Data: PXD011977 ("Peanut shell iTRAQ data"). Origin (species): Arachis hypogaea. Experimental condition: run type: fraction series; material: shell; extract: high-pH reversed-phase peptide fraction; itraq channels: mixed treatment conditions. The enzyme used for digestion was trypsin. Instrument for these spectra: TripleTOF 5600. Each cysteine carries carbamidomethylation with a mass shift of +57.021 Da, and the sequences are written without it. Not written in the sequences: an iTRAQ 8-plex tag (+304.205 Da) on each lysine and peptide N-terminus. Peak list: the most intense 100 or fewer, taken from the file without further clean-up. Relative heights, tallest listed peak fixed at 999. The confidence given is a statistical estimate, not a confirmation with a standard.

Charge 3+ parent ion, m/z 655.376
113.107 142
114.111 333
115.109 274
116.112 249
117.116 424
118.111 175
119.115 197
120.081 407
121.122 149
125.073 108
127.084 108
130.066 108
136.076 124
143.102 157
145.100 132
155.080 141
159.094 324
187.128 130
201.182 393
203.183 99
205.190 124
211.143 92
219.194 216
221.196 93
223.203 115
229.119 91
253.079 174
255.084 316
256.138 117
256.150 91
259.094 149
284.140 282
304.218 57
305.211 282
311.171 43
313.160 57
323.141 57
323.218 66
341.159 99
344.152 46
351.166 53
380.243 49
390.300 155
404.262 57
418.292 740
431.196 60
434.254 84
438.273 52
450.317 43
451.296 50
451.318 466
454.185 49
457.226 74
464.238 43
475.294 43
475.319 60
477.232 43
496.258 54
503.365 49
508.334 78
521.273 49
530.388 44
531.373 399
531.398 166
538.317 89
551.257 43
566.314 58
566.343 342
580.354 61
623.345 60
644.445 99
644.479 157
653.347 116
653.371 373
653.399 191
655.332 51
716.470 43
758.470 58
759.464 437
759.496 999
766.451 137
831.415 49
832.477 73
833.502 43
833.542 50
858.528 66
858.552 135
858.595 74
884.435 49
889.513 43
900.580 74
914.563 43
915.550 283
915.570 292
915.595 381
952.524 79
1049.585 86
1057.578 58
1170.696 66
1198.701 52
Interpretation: LLLDVGPWLSDK, probability 99%
Monoisotopic mass: 1963.1604 Da | Backbone bonds with an ion: 11 of 11 | Protein: ATP-dependent 6-phosphofructokinase (PFK, A0A445BGX7) | Stretches of unproven order: none
Ions assigned:
reporter ion 113.107
reporter ion 114.111
reporter ion 115.109
reporter ion 116.112
reporter ion 117.116
reporter ion 118.111
reporter ion 119.115
reporter ion 121.122
imm W 159.094
tag ion 305.211
int. GPW 341.159
a1 390.300
b1 418.292
y1 451.318
a2 503.365
b2 531.373
y2 566.343
b3 644.479
y3 653.371
b4 759.496
y4 766.451
b5 858.552
b6 915.570
y5 952.524
y6 1049.585
a8 1170.696
b8 1198.701